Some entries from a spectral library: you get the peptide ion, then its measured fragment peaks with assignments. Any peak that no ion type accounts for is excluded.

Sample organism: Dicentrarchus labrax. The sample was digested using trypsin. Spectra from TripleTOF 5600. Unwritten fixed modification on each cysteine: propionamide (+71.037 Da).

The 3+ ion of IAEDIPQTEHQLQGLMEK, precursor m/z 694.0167
157.135	19	a(2)
185.130	17	b(2)
258.145	3	y(2)-18
276.151	3	y(2)
314.167	8	b(3)
316.114	16	internal-AED
407.197	7	y(3)
429.198	25	b(4)
514.284	17	a(5)
524.272	4	b(5)-18
542.275	16	b(5)
577.303	6	y(5)
705.362	9	y(6)
818.443	13	y(7)
826.424	14	y(14)^2
939.455	12	y(16)-18^2
946.506	9	y(8)
1083.573	3	y(9)
1313.659	8	y(11)
1423.678	2	y(12)-18
1538.764	100	y(13)
1766.874	15	y(15)
1895.914	48	y(16)
1966.952	46	y(17)
2080.028	42	precursor
ID confidence: 0.99

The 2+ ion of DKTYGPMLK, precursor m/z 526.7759
147.115	2	y(1)
226.116	8	b(2)-18
244.128	15	b(2)
260.195	6	y(2)
283.130	4	b(5)^2
345.173	4	b(3)
508.248	5	b(4)
545.313	10	y(5)
565.268	4	b(5)
645.293	2	b(6)-17
708.375	22	y(6)
791.399	7	y(7)-18
793.352	4	b(7)
809.418	36	y(7)
888.439	4	b(8)-18
906.441	6	b(8)
1052.545	100	precursor
ID confidence: 0.99

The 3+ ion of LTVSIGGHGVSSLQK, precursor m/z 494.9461
129.101	13	y(1)-18
147.115	9	y(1)
187.146	43	a(2)
215.138	56	b(2)
275.175	21	y(2)
296.200	17	b(3)-18
383.218	13	b(8)^2
388.251	13	y(3)
685.376	34	y(14)^2
718.408	21	y(7)
969.517	34	y(10)
1095.573	9	b(12)
1169.625	43	y(12)
1268.698	100	y(13)
ID confidence: 0.99

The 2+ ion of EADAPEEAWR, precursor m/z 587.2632
173.092	3	a(2)
175.122	3	y(1)
183.079	2	b(2)-18
199.110	2	internal-PE-28
227.106	3	internal-PE
298.102	21	b(3)-18
316.117	13	b(3)
361.195	5	y(2)
369.147	8	b(4)-18
394.192	18	y(6)^2
432.231	12	y(3)
561.277	9	y(4)
690.326	13	y(5)
787.373	100	y(6)
795.316	4	b(8)-18
858.409	15	y(7)
955.434	2	y(8)-18
973.442	13	y(8)
1044.493	3	y(9)
ID confidence: 0.99